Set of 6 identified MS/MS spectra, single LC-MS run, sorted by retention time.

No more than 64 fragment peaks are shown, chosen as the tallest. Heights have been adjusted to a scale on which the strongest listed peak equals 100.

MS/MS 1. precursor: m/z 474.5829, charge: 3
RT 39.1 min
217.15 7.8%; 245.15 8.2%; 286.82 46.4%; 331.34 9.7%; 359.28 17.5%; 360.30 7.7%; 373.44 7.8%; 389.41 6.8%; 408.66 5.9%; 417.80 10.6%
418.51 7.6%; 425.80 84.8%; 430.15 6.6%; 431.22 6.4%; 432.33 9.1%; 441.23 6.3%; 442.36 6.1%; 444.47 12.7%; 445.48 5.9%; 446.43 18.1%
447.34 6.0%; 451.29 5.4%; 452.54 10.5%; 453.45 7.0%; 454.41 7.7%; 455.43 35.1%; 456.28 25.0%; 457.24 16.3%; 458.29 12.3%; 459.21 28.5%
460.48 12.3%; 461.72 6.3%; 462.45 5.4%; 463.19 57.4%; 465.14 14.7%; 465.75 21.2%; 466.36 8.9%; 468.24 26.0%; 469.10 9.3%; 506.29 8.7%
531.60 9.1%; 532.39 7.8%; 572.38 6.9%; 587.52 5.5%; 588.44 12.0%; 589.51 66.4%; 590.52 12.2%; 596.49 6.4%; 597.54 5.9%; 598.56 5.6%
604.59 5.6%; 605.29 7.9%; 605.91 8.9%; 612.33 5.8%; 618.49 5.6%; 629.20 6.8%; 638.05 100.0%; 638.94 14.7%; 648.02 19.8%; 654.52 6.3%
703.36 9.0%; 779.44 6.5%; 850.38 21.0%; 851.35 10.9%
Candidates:
1) FPDVEFDIKSPK, probability 0.99
PTMs: none; Calculated mass: 1420.7238 Da; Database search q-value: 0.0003
Interpreted peaks:
217.15 7.8% a2; 245.15 8.2% b2; 286.82 46.4% y5²⁺; 331.34 9.7% y3; 359.28 17.5% b6-H2O²⁺; 360.30 7.7% n/a; 373.44 7.8% n/a; 389.41 6.8% n/a; 408.66 5.9% n/a; 417.80 10.6% y7²⁺
418.51 7.6% n/a; 425.80 84.8% b7²⁺ or y11³⁺; 430.15 6.6% n/a; 431.22 6.4% n/a; 432.33 9.1% n/a; 441.23 6.3% n/a; 442.36 6.1% n/a; 444.47 12.7% n/a; 445.48 5.9% n/a; 446.43 18.1% n/a
447.34 6.0% n/a; 451.29 5.4% n/a; 452.54 10.5% n/a; 453.45 7.0% n/a; 454.41 7.7% n/a; 455.43 35.1% n/a; 456.28 25.0% n/a; 457.24 16.3% n/a; 458.29 12.3% n/a; 459.21 28.5% y4 or b4
460.48 12.3% n/a; 461.72 6.3% n/a; 462.45 5.4% n/a; 463.19 57.4% n/a; 465.14 14.7% n/a; 465.75 21.2% n/a; 466.36 8.9% n/a; 468.24 26.0% n/a; 469.10 9.3% n/a; 506.29 8.7% n/a
531.60 9.1% n/a; 532.39 7.8% n/a; 572.38 6.9% y5; 587.52 5.5% n/a; 588.44 12.0% b5; 589.51 66.4% y10²⁺; 590.52 12.2% n/a; 596.49 6.4% n/a; 597.54 5.9% n/a; 598.56 5.6% n/a
604.59 5.6% n/a; 605.29 7.9% n/a; 605.91 8.9% n/a; 612.33 5.8% n/a; 618.49 5.6% n/a; 629.20 6.8% n/a; 638.05 100.0% y11²⁺; 638.94 14.7% n/a; 648.02 19.8% n/a; 654.52 6.3% n/a
703.36 9.0% n/a; 779.44 6.5% n/a; 850.38 21.0% b7; 851.35 10.9% b7 isotope

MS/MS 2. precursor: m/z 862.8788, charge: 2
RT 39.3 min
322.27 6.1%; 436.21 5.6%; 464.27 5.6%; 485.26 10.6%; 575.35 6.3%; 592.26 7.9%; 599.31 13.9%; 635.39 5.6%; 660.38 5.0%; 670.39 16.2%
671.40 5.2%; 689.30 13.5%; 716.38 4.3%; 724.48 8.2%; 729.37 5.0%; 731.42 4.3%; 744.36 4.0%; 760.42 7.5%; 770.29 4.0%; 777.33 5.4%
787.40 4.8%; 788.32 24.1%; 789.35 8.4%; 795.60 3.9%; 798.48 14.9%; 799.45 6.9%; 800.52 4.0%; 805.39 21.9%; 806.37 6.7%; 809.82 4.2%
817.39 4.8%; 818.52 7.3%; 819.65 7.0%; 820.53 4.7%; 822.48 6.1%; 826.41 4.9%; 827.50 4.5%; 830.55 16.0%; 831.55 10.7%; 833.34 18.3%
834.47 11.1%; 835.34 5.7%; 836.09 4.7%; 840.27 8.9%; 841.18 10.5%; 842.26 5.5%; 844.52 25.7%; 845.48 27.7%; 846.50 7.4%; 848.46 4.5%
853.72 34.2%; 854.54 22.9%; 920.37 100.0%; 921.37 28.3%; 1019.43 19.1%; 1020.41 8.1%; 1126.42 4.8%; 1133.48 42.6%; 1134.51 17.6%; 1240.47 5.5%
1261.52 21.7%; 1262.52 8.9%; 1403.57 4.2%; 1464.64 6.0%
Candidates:
1) YGGWQNVSM[Dioxidation]ANYFR, probability 0.90
PTMs: dioxidation on M9; Calculated mass: 1723.7413 Da; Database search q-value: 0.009
Interpreted peaks:
322.27 6.1% y2; 436.21 5.6% a4; 464.27 5.6% b4; 485.26 10.6% y3; 575.35 6.3% b5-NH3; 592.26 7.9% b5; 599.31 13.9% y4; 635.39 5.6% n/a; 660.38 5.0% n/a; 670.39 16.2% y5
671.40 5.2% y5 isotope; 689.30 13.5% b6-NH3; 716.38 4.3% n/a; 724.48 8.2% y11²⁺; 729.37 5.0% n/a; 731.42 4.3% n/a; 744.36 4.0% n/a; 760.42 7.5% n/a; 770.29 4.0% n/a; 777.33 5.4% a7
787.40 4.8% b7-H2O; 788.32 24.1% b7-NH3; 789.35 8.4% b7-NH3 isotope; 795.60 3.9% n/a; 798.48 14.9% n/a; 799.45 6.9% n/a; 800.52 4.0% n/a; 805.39 21.9% b7; 806.37 6.7% b7 isotope; 809.82 4.2% n/a
817.39 4.8% n/a; 818.52 7.3% n/a; 819.65 7.0% n/a; 820.53 4.7% n/a; 822.48 6.1% n/a; 826.41 4.9% n/a; 827.50 4.5% n/a; 830.55 16.0% n/a; 831.55 10.7% n/a; 833.34 18.3% y6
834.47 11.1% y6 isotope; 835.34 5.7% n/a; 836.09 4.7% n/a; 840.27 8.9% n/a; 841.18 10.5% n/a; 842.26 5.5% n/a; 844.52 25.7% n/a; 845.48 27.7% n/a; 846.50 7.4% n/a; 848.46 4.5% n/a
853.72 34.2% precursor-H2O²⁺; 854.54 22.9% n/a; 920.37 100.0% y7; 921.37 28.3% y7 isotope; 1019.43 19.1% y8; 1020.41 8.1% y8 isotope; 1126.42 4.8% b10; 1133.48 42.6% y9; 1134.51 17.6% y9 isotope; 1240.47 5.5% b11
1261.52 21.7% y10; 1262.52 8.9% y10 isotope; 1403.57 4.2% b12; 1464.64 6.0% n/a

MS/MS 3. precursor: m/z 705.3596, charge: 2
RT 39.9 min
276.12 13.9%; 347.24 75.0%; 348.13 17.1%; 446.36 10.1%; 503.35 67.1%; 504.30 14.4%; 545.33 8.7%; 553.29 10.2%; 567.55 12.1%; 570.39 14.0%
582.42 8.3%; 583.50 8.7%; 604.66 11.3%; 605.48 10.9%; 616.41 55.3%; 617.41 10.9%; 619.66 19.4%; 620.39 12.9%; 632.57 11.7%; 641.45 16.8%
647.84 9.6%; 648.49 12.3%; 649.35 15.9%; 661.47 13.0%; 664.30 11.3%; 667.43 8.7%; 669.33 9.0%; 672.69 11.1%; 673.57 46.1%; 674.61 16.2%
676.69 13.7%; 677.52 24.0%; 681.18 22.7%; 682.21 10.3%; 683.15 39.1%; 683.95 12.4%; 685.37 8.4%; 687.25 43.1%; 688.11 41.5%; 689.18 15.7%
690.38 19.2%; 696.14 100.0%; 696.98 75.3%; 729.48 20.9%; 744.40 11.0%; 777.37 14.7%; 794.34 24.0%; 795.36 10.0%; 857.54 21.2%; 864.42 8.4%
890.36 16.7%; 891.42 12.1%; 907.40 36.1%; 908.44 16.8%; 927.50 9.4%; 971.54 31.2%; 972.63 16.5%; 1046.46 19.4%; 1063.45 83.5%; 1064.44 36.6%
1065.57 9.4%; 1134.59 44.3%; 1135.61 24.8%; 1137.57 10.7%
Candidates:
1) DC[Carbamidomethyl]YNQIIGVSIK, probability 0.99
PTMs: carbamidomethylation on C2; Calculated mass: 1408.7021 Da; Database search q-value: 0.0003
Interpreted peaks:
276.12 13.9% b2; 347.24 75.0% y3; 348.13 17.1% n/a; 446.36 10.1% y4; 503.35 67.1% y5; 504.30 14.4% y5 isotope; 545.33 8.7% n/a; 553.29 10.2% b4; 567.55 12.1% n/a; 570.39 14.0% n/a
582.42 8.3% n/a; 583.50 8.7% n/a; 604.66 11.3% n/a; 605.48 10.9% n/a; 616.41 55.3% y6; 617.41 10.9% y6 isotope; 619.66 19.4% n/a; 620.39 12.9% n/a; 632.57 11.7% n/a; 641.45 16.8% n/a
647.84 9.6% y11²⁺; 648.49 12.3% n/a; 649.35 15.9% n/a; 661.47 13.0% n/a; 664.30 11.3% n/a; 667.43 8.7% n/a; 669.33 9.0% n/a; 672.69 11.1% n/a; 673.57 46.1% n/a; 674.61 16.2% n/a
676.69 13.7% n/a; 677.52 24.0% n/a; 681.18 22.7% b5; 682.21 10.3% b5 isotope; 683.15 39.1% n/a; 683.95 12.4% n/a; 685.37 8.4% n/a; 687.25 43.1% n/a; 688.11 41.5% n/a; 689.18 15.7% n/a
690.38 19.2% n/a; 696.14 100.0% precursor-H2O²⁺; 696.98 75.3% n/a; 729.48 20.9% y7; 744.40 11.0% n/a; 777.37 14.7% b6-NH3; 794.34 24.0% b6; 795.36 10.0% b6 isotope; 857.54 21.2% y8; 864.42 8.4% n/a
890.36 16.7% b7-NH3; 891.42 12.1% b7-NH3 isotope; 907.40 36.1% b7; 908.44 16.8% b7 isotope; 927.50 9.4% n/a; 971.54 31.2% y9; 972.63 16.5% y9 isotope; 1046.46 19.4% b9-NH3; 1063.45 83.5% b9; 1064.44 36.6% b9 isotope
1065.57 9.4% n/a; 1134.59 44.3% y10; 1135.61 24.8% y10 isotope; 1137.57 10.7% n/a

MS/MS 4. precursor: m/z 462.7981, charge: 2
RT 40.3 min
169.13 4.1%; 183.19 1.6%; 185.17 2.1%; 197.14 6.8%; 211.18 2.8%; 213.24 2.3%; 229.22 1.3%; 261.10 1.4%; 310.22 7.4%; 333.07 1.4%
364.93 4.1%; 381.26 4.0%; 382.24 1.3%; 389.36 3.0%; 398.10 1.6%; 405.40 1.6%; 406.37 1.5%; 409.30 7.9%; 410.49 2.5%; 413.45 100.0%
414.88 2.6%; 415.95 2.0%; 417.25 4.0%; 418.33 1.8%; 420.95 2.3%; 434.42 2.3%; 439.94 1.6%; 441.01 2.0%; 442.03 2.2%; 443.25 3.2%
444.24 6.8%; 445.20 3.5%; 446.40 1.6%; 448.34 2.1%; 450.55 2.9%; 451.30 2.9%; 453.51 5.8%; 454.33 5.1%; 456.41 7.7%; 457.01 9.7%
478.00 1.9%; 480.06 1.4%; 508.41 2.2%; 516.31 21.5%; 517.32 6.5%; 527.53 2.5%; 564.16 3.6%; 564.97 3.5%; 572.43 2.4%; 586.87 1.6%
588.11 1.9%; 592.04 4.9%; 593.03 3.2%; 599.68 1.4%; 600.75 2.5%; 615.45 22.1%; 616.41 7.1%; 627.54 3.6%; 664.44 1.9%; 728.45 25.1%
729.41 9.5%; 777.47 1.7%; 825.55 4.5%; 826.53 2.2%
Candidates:
1) VPLVVRLE, probability 0.99
PTMs: none; Calculated mass: 923.5804 Da; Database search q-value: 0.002
Interpreted peaks:
169.13 4.1% a2; 183.19 1.6% n/a; 185.17 2.1% n/a; 197.14 6.8% b2; 211.18 2.8% n/a; 213.24 2.3% n/a; 229.22 1.3% n/a; 261.10 1.4% y2; 310.22 7.4% b3; 333.07 1.4% n/a
364.93 4.1% n/a; 381.26 4.0% a4; 382.24 1.3% n/a; 389.36 3.0% n/a; 398.10 1.6% n/a; 405.40 1.6% n/a; 406.37 1.5% n/a; 409.30 7.9% b4; 410.49 2.5% b4 isotope; 413.45 100.0% y7²⁺
414.88 2.6% n/a; 415.95 2.0% n/a; 417.25 4.0% y3; 418.33 1.8% n/a; 420.95 2.3% n/a; 434.42 2.3% n/a; 439.94 1.6% n/a; 441.01 2.0% n/a; 442.03 2.2% n/a; 443.25 3.2% n/a
444.24 6.8% n/a; 445.20 3.5% n/a; 446.40 1.6% n/a; 448.34 2.1% n/a; 450.55 2.9% n/a; 451.30 2.9% n/a; 453.51 5.8% n/a; 454.33 5.1% n/a; 456.41 7.7% n/a; 457.01 9.7% n/a
478.00 1.9% n/a; 480.06 1.4% n/a; 508.41 2.2% b5; 516.31 21.5% y4; 517.32 6.5% y4 isotope; 527.53 2.5% n/a; 564.16 3.6% n/a; 564.97 3.5% n/a; 572.43 2.4% n/a; 586.87 1.6% n/a
588.11 1.9% n/a; 592.04 4.9% n/a; 593.03 3.2% n/a; 599.68 1.4% n/a; 600.75 2.5% n/a; 615.45 22.1% y5; 616.41 7.1% y5 isotope; 627.54 3.6% n/a; 664.44 1.9% b6; 728.45 25.1% y6
729.41 9.5% y6 isotope; 777.47 1.7% n/a; 825.55 4.5% y7; 826.53 2.2% y7 isotope

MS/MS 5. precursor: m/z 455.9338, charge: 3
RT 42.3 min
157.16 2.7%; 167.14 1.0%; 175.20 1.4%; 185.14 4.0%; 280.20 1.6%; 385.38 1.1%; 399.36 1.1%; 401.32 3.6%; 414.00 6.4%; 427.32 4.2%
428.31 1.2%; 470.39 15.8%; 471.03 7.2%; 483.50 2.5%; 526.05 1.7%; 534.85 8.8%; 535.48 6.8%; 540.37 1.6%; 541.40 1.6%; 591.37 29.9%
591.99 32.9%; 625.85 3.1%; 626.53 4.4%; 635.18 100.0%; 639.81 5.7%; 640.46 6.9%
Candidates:
1) PSLELGPRDLIR, probability 0.99
PTMs: none; Calculated mass: 1364.7776 Da; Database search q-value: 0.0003
Interpreted peaks:
157.16 2.7% n/a; 167.14 1.0% n/a; 175.20 1.4% y1; 185.14 4.0% b2; 280.20 1.6% n/a; 385.38 1.1% n/a; 399.36 1.1% n/a; 401.32 3.6% y3; 414.00 6.4% y7²⁺; 427.32 4.2% b4
428.31 1.2% b4 isotope; 470.39 15.8% y8²⁺; 471.03 7.2% n/a; 483.50 2.5% b9²⁺; 526.05 1.7% n/a; 534.85 8.8% y9²⁺; 535.48 6.8% n/a; 540.37 1.6% b5; 541.40 1.6% n/a; 591.37 29.9% y10²⁺
591.99 32.9% n/a; 625.85 3.1% n/a; 626.53 4.4% n/a; 635.18 100.0% y11²⁺; 639.81 5.7% n/a; 640.46 6.9% n/a

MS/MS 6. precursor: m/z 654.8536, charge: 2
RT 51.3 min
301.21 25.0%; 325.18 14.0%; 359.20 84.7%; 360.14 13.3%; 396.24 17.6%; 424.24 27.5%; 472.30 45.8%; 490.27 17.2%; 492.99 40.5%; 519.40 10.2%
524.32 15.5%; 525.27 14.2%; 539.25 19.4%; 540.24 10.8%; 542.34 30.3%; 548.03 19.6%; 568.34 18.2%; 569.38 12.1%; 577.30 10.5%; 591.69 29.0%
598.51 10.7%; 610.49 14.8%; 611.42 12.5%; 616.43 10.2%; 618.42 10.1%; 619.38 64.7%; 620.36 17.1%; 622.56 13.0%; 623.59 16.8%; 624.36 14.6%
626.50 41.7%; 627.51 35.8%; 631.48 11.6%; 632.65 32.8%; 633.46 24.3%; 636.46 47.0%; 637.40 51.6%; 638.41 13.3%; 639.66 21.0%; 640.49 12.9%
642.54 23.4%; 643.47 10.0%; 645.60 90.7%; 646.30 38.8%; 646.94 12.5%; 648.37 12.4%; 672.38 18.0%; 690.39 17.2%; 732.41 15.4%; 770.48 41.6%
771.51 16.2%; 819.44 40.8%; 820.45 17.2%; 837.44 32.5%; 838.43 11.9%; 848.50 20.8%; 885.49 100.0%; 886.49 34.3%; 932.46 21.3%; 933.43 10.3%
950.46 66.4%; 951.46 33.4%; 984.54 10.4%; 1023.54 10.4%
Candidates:
1) DVAGFSIFIPSR, probability 0.99
PTMs: none; Calculated mass: 1307.6874 Da; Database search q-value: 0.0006
Interpreted peaks:
301.21 25.0% n/a; 325.18 14.0% b4-H2O; 359.20 84.7% y3; 360.14 13.3% y3 isotope; 396.24 17.6% n/a; 424.24 27.5% n/a; 472.30 45.8% y4; 490.27 17.2% b5; 492.99 40.5% n/a; 519.40 10.2% n/a
524.32 15.5% n/a; 525.27 14.2% n/a; 539.25 19.4% n/a; 540.24 10.8% n/a; 542.34 30.3% n/a; 548.03 19.6% y10²⁺; 568.34 18.2% n/a; 569.38 12.1% n/a; 577.30 10.5% b6; 591.69 29.0% n/a
598.51 10.7% n/a; 610.49 14.8% n/a; 611.42 12.5% n/a; 616.43 10.2% n/a; 618.42 10.1% n/a; 619.38 64.7% y5; 620.36 17.1% y5 isotope; 622.56 13.0% n/a; 623.59 16.8% n/a; 624.36 14.6% n/a
626.50 41.7% n/a; 627.51 35.8% n/a; 631.48 11.6% n/a; 632.65 32.8% n/a; 633.46 24.3% n/a; 636.46 47.0% n/a; 637.40 51.6% n/a; 638.41 13.3% n/a; 639.66 21.0% n/a; 640.49 12.9% n/a
642.54 23.4% n/a; 643.47 10.0% n/a; 645.60 90.7% precursor-H2O²⁺; 646.30 38.8% n/a; 646.94 12.5% n/a; 648.37 12.4% n/a; 672.38 18.0% b7-H2O; 690.39 17.2% b7; 732.41 15.4% y6; 770.48 41.6% n/a
771.51 16.2% n/a; 819.44 40.8% y7; 820.45 17.2% y7 isotope; 837.44 32.5% b8; 838.43 11.9% b8 isotope; 848.50 20.8% n/a; 885.49 100.0% n/a; 886.49 34.3% n/a; 932.46 21.3% b9-H2O; 933.43 10.3% b9-H2O isotope
950.46 66.4% b9; 951.46 33.4% b9 isotope; 984.54 10.4% n/a; 1023.54 10.4% y9

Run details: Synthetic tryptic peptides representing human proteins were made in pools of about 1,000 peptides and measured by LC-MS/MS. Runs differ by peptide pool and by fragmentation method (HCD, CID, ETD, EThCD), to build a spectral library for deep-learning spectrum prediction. Sample details: run type: standard; material: synthetic tryptic peptide pool. The fragmentation method was CID, and the measurements were made on Orbitrap Fusion ETD. MS2 resolution: low (0.5 m/z tolerance). The peptides are synthetic standards.